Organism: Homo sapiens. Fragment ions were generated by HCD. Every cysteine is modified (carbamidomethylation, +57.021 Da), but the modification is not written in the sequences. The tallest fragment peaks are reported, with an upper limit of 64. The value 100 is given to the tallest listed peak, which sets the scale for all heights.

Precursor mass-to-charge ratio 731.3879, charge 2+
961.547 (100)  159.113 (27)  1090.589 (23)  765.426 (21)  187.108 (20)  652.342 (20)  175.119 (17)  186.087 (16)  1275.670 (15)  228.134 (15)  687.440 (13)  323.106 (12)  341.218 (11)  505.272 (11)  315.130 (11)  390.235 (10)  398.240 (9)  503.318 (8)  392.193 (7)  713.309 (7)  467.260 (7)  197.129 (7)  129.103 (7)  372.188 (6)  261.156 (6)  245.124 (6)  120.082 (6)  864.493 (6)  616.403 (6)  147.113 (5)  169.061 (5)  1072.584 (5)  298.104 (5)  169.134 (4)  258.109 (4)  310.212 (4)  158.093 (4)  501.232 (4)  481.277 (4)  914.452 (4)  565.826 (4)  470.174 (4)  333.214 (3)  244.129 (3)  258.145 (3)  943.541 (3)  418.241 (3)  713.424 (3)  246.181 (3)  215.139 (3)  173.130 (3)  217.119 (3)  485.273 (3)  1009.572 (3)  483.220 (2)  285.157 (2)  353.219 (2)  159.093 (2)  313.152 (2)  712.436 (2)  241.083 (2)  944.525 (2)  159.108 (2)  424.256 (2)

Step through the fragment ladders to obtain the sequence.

Precursor record: m/z 731.3879 | charge 2+ | neutral mass 1460.761 Da.

For the y series, read from the C-terminus and start from water plus a proton (19.018):
y1 175.119: +156.101 = R
y? 418.241: +243.122 = a gap (could be D + K, or R + S, in either order)
y? 505.272: +87.031 = S
y? 652.342: +147.070 = F
y? 765.426: +113.084 = L/I
y? 864.493: +99.067 = V
y? 961.547: +97.054 = P
y? 1090.589: +129.042 = E
y? 1275.670: +185.081 = a gap (could be A + N, or G + Q, in either order)
Subtract the last y ion from the whole peptide (MH+): 186.10 = a gap (could be W, or S + V, in either order)

The b ions, taken from the N-terminus, build up from a proton (1.007):
b2 187.108: +186.101 = a gap (could be S + V, in either order)
b3 244.129: +57.021 = G
b4 372.188: +128.059 = Q
b5 501.232: +129.044 = E

So far the sequence reads {186.101}GQEPVLFS{243.122}R, with masses in place of the unread parts. Any L could be I.

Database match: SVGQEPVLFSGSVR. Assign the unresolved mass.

186.101: SV, 186.100 by calculation
243.122: GSV, 243.122 by calculation
Peptide mass: 1460.762 Da (calculated).

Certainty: firm, 99%
Assignments:
961.55: y9
159.11: a2
1090.59: y10
765.43: y7
187.11: b2
652.34: y6
175.12: y1
186.09: internal GQ
1275.67: y12
505.27: y5
315.13: internal GQE
197.13: internal PV
372.19: b4
120.08: immonium F
864.49: y8
1072.58: y10-H2O
169.13: internal PV-CO
258.11: internal QE
310.21: internal PVL
158.09: y1-NH3
501.23: b5
481.28: y9++
244.13: b3
943.54: y9-H2O
418.24: y4
483.22: b5-H2O
285.16: internal VGQ
944.53: y9-NH3